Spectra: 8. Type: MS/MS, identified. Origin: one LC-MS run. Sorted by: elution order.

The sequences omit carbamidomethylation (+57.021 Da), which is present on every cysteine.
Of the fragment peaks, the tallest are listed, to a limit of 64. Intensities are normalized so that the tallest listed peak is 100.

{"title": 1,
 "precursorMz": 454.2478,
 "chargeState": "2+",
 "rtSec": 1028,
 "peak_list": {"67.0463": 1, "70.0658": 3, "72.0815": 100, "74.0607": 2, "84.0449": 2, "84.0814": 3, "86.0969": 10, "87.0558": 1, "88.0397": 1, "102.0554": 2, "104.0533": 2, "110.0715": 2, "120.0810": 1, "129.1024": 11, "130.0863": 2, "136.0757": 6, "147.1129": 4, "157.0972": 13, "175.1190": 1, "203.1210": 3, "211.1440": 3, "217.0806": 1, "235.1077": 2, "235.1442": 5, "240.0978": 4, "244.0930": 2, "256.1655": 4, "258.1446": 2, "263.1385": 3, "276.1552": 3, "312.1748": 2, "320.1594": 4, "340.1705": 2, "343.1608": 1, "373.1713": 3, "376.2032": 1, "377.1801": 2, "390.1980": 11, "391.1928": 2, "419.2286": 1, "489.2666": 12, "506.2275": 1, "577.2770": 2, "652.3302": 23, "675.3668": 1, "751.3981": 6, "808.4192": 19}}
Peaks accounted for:
147.11: y1 +K
276.16: y2 +E
390.20: y3 +N
489.27: y4 +V
652.33: y5 +Y
751.40: y6 +V
376.20: y6++
808.42: y7 +G
157.10: b2 +VG
256.17: b3 +V
419.23: b4 +Y
130.09: y1-NH3
258.14: y2-H2O
373.17: y3-NH3
129.10: a2
235.14: int. VY-CO
244.09: int. NE
263.14: int. VY
320.16: int. GVY
343.16: int. VNE
377.18: int. YVN
506.23: int. YVNE
72.08: Imm-V
84.04: Imm-E-H2O
84.08: Imm-K-NH3
87.06: Imm-N
102.06: Imm-E
136.08: Imm-Y
Peptide call: VGVYVNEK, probability 0.99
Calculated mass: 906.4811 Da
Mass error: -0.0 ppm
Share of listed intensity explained: 85%
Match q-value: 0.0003

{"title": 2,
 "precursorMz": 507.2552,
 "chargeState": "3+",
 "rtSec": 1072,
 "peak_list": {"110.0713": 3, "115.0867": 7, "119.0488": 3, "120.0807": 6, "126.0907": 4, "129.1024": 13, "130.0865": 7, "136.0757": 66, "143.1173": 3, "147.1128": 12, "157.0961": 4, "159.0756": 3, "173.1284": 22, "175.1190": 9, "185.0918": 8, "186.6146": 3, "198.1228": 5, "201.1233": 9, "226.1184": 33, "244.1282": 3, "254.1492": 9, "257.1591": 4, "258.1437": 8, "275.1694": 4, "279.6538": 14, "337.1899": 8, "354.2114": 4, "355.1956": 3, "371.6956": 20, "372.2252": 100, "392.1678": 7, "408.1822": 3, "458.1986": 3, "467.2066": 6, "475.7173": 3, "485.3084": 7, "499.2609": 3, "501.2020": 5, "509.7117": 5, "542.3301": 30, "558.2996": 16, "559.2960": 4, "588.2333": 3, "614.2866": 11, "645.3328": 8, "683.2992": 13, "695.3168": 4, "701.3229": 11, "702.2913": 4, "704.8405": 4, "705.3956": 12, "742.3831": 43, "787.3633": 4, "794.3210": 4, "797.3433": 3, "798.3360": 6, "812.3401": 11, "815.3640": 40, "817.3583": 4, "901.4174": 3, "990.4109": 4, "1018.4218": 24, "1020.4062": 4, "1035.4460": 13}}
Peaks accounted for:
147.11: y1 +K
275.17: y2 +Q
372.23: y3 +P
186.61: y3++
485.31: y4 +I
542.33: y5 +G
705.40: y6 +Y
499.26: b4
614.29: b5 +D
701.32: b6 +S
815.36: b7 +N
408.18: b7++
1035.45: b9 +YG
129.10: y1-H2O
130.09: y1-NH3
257.16: y2-H2O
258.14: y2-NH3
354.21: y3-H2O
355.20: y3-NH3
695.32: y12-NH3++
683.30: b6-H2O
797.34: b7-H2O
798.34: b7-NH3
1018.42: b9-NH3
509.71: b9-NH3++
198.12: int. PQ-CO
226.12: int. PQ
501.20: int. NRDD
136.08: Imm-Y
Peptide call: LNRDDSNYGIPQK, probability 0.99
Calculated mass: 1518.7427 Da
Mass error: +0.7 ppm
Share of listed intensity explained: 63%
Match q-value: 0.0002

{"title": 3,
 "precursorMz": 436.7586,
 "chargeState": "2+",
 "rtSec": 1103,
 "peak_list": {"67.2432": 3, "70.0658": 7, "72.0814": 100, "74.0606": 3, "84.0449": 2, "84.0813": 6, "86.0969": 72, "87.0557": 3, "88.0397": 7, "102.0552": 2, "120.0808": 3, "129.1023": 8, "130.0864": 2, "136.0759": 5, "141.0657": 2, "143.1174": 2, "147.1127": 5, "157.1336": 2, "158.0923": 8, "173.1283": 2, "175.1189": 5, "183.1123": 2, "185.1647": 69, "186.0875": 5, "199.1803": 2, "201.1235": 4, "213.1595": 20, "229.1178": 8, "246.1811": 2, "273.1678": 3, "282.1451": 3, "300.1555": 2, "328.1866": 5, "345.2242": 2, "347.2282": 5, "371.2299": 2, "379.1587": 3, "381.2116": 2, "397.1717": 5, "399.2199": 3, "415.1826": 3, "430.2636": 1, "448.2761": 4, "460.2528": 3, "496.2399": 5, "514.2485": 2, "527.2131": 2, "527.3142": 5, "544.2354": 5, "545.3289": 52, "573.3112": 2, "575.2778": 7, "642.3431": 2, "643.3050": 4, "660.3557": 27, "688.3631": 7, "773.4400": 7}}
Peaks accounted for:
147.11: y1 +K
246.18: y2 +V
347.23: y3 +T
448.28: y4 +T
545.33: y5 +P
273.17: y5++
660.36: y6 +D
773.44: y7 +L
213.16: b2 +VL
328.19: b3 +D
129.10: y1-H2O
130.09: y1-NH3
430.26: y4-H2O
527.31: y5-H2O
642.34: y6-H2O
185.16: a2
173.13: int. TV-CO
183.11: int. TV-H2O
201.12: int. TV
229.12: int. LD
282.15: int. PTT-H2O
300.16: int. PTT
415.18: int. DPTT
70.07: Imm-P
72.08: Imm-V
74.06: Imm-T
84.08: Imm-K-NH3
86.10: Imm-L/I
88.04: Imm-D
Peptide call: VLDPTTVK, probability 0.99
Calculated mass: 871.5015 Da
Mass error: +1.3 ppm
Share of listed intensity explained: 82%
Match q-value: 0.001
Further peaks fit a co-eluting peptide: NALDDAVR, charge 2, m/z 437.23; its peaks: y1 175.12, b2 186.09, y3 345.22, y4 460.25, y5 575.28, y6 688.36

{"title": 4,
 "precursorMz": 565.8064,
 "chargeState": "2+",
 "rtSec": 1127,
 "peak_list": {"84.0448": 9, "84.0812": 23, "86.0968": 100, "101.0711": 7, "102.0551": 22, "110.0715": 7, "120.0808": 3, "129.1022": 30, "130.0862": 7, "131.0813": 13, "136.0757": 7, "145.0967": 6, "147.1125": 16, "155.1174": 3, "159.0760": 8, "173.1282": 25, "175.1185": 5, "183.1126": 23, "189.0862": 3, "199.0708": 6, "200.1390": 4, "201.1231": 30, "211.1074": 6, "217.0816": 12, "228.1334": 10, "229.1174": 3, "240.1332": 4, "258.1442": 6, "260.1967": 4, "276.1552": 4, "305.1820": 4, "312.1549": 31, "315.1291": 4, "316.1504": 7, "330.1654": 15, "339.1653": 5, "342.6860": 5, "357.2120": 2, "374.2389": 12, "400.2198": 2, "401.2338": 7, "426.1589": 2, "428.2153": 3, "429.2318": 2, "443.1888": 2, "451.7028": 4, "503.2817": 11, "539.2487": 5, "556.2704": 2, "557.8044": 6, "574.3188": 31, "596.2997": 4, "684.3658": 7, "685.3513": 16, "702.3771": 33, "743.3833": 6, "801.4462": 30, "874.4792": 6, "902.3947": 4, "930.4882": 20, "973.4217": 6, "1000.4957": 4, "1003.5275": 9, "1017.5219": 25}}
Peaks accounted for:
147.11: y1 +K
260.20: y2 +I
374.24: y3 +N
503.28: y4 +E
574.32: y5 +A
702.38: y6 +Q
801.45: y7 +V
930.49: y8 +E
1017.52: y9 +S
201.12: b2 +LS
330.17: b3 +E
429.23: b4 +V
129.10: y1-H2O
130.09: y1-NH3
357.21: y3-NH3
684.37: y6-H2O
685.35: y6-NH3
342.69: y6-H2O++
1000.50: y9-NH3
183.11: b2-H2O
312.15: b3-H2O
173.13: a2
189.09: int. SE-CO
199.07: int. SE-H2O
200.14: int. VQ-CO
211.11: int. EV-H2O
217.08: int. SE
228.13: int. VQ
229.12: int. EV
315.13: int. AEN
316.15: int. SEV
428.22: int. EVQA
443.19: int. QAEN
84.04: Imm-E-H2O
84.08: Imm-K-NH3
86.10: Imm-L/I
101.07: Imm-Q
102.06: Imm-E
Peptide call: LSEVQAENIK, probability 0.99
Calculated mass: 1129.5979 Da
Mass error: +0.3 ppm
Share of listed intensity explained: 81%
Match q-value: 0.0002

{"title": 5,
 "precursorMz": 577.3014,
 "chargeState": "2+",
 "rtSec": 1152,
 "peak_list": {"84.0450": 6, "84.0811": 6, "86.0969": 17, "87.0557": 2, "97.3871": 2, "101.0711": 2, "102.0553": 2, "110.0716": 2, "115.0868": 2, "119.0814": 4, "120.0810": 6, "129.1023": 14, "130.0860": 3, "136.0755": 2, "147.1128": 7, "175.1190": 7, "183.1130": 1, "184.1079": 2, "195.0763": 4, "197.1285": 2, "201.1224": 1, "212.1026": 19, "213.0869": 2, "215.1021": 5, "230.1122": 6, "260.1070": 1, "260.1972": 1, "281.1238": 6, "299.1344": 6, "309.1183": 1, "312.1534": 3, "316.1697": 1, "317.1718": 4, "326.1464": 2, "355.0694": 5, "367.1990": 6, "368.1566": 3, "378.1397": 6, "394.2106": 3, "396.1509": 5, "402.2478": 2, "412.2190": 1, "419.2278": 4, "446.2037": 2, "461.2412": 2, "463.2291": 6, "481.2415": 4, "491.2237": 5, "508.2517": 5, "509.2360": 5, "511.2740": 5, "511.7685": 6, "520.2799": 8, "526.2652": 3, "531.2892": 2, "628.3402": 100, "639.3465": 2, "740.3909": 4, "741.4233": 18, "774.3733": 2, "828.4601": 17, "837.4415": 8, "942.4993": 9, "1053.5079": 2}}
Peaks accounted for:
175.12: y1 +R
402.25: y3 +QV
531.29: y4 +E
628.34: y5 +P
741.42: y6 +L
828.46: y7 +S
942.50: y8 +N
520.28: y9++ +P
212.10: b3 +GGP
326.15: b4 +N
526.27: b6 +SL
511.27: y9-H2O++
511.77: y9-NH3++
309.12: b4-NH3
396.15: b5-NH3
508.25: b6-H2O
509.24: b6-NH3
87.06: a2
184.11: a3
183.11: int. SL-H2O
201.12: int. SL
281.12: int. PNS-H2O
299.13: int. PNS
412.22: int. PNSL
84.05: Imm-E-H2O
86.10: Imm-L/I
101.07: Imm-Q
102.06: Imm-E
Peptide call: GGPNSLPEQVR, probability 0.99
Calculated mass: 1152.5887 Da
Mass error: -0.4 ppm
Share of listed intensity explained: 64%
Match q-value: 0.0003

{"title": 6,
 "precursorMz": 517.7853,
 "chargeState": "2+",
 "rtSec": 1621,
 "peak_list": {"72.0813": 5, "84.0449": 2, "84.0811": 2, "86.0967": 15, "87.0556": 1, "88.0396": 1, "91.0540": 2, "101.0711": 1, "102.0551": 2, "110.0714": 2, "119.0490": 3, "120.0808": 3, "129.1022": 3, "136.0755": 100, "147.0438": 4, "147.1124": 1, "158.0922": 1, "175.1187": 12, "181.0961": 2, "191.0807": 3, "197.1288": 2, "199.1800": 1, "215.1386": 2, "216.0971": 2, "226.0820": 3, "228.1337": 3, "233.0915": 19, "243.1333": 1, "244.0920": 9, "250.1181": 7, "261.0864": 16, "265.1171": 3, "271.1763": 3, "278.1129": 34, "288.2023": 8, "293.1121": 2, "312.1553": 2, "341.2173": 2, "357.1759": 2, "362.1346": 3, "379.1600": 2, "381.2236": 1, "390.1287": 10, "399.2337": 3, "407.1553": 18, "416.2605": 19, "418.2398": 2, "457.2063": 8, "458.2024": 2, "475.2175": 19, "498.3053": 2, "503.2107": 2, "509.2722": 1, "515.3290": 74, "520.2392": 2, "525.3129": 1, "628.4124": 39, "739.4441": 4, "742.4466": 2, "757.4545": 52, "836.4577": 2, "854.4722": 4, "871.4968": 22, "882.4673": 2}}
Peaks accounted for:
175.12: y1 +R
288.20: y2 +L
416.26: y3 +Q
515.33: y4 +V
628.41: y5 +I
757.45: y6 +E
871.50: y7 +N
278.11: b2 +YN
407.16: b3 +E
520.24: b4 +I
158.09: y1-NH3
271.18: y2-NH3
399.23: y3-NH3
498.31: y4-NH3
739.44: y6-H2O
854.47: y7-NH3
261.09: b2-NH3
390.13: b3-NH3
503.21: b4-NH3
250.12: a2
379.16: a3
509.27: parent-NH3++
215.14: int. EI-CO
216.10: int. NE-CO
226.08: int. NE-H2O
228.13: int. VQ
243.13: int. EI
244.09: int. NE
341.22: int. IVQ
357.18: int. NEI
72.08: Imm-V
84.04: Imm-E-H2O
86.10: Imm-L/I
87.06: Imm-N
101.07: Imm-Q
102.06: Imm-E
136.08: Imm-Y
Peptide call: YNEIVQLR, probability 0.99
Calculated mass: 1033.5556 Da
Mass error: +0.4 ppm
Share of listed intensity explained: 83%
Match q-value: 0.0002

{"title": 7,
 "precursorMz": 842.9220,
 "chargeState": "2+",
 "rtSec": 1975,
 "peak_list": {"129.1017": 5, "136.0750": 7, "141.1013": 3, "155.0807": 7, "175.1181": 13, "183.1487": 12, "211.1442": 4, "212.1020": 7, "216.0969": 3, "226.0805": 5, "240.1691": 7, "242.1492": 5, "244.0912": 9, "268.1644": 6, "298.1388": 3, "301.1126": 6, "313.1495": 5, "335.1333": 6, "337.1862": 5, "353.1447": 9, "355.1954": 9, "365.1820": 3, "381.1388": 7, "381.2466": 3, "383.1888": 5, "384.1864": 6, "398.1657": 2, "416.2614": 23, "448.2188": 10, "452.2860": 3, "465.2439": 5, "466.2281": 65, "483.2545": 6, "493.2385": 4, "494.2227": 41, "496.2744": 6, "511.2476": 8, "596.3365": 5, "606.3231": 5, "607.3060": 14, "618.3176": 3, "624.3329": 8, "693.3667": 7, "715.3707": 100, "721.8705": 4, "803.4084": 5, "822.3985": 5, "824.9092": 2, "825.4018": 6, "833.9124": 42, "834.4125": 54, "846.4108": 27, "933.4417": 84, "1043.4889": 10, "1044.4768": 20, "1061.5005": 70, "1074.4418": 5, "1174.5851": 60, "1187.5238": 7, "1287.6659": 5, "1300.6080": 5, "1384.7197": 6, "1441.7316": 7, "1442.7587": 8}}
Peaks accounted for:
175.12: y1 +R
416.26: y3 +QL
618.32: y5 +SD
715.37: y6 +P
846.41: y7 +M
933.44: y8 +S
1061.50: y9 +Q
1174.59: y10 +L
1287.67: y11 +I
1384.72: y12 +P
1441.73: y13 +G
244.09: b2 +QD
301.11: b3 +G
398.17: b4 +P
511.25: b5 +I
624.33: b6 +L
1043.49: y9-H2O
1044.48: y9-NH3
226.08: b2-H2O
381.14: b4-NH3
493.24: b5-H2O
494.22: b5-NH3
606.32: b6-H2O
607.31: b6-NH3
822.40: b8-NH3
216.10: a2
483.25: a5
596.34: a6
833.91: parent-H2O++
155.08: int. GP
183.15: int. PI-CO
211.14: int. PI
242.15: int. LQ
268.16: int. GPI
381.25: int. GPIL
383.19: int. DGPI
452.29: int. PILQ
834.41: parent-H2O++ isotope
Peptide call: QDGPILQSMPSDQLR, probability 0.99
Calculated mass: 1683.8250 Da
Mass error: +2.6 ppm
Share of listed intensity explained: 77%
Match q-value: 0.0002

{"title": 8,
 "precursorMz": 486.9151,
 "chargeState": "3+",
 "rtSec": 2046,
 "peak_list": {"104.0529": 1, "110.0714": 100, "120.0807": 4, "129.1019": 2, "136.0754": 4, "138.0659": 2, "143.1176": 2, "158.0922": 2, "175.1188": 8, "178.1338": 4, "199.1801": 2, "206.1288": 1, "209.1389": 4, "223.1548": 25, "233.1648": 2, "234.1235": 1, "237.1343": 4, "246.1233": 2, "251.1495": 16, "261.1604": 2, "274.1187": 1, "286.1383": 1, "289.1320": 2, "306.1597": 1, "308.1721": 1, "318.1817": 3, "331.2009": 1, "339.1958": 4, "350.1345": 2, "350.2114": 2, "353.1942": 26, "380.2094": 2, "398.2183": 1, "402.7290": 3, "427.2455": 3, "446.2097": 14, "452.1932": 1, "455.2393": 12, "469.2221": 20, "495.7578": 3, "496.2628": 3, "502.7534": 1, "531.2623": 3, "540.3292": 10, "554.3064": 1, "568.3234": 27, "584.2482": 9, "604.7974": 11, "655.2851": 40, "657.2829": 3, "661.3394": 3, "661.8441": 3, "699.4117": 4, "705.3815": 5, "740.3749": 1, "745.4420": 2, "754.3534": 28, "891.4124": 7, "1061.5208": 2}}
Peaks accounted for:
175.12: y1 +R
306.16: y2 +M
469.22: y3 +Y
584.25: y4 +D
655.29: y5 +A
754.35: y6 +V
891.41: y7 +H
446.21: y7++
502.75: y8++ +I
1061.52: y9 +G
531.26: y9++
604.80: y10++ +F
661.34: y11++ +I
251.15: b2 +HI
398.22: b3 +F
455.24: b4 +G
568.32: b5 +I
705.38: b6 +H
353.19: b6++
402.73: b7++ +V
495.76: b9++ +AD
158.09: y1-NH3
289.13: y2-NH3
452.19: y3-NH3
380.21: b3-H2O
223.15: a2
427.25: a4
540.33: a5
209.14: int. HV-CO
233.16: int. IF-CO
237.13: int. HV
261.16: int. IF
286.14: int. VAD
308.17: int. GIH
318.18: int. IFG
350.13: int. ADY
104.05: Imm-M
110.07: Imm-H
120.08: Imm-F
136.08: Imm-Y
496.26: b9++ isotope
661.84: y11++ isotope
Peptide call: HIFGIHVADYMR, probability 0.99
Calculated mass: 1457.7238 Da
Mass error: -0.2 ppm
Share of listed intensity explained: 92%
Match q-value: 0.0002

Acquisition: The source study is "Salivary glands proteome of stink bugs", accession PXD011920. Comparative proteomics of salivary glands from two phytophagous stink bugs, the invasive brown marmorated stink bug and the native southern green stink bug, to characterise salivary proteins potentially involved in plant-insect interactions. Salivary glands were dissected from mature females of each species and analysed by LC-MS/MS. The digestion used trypsin. Recorded on Q Exactive Plus.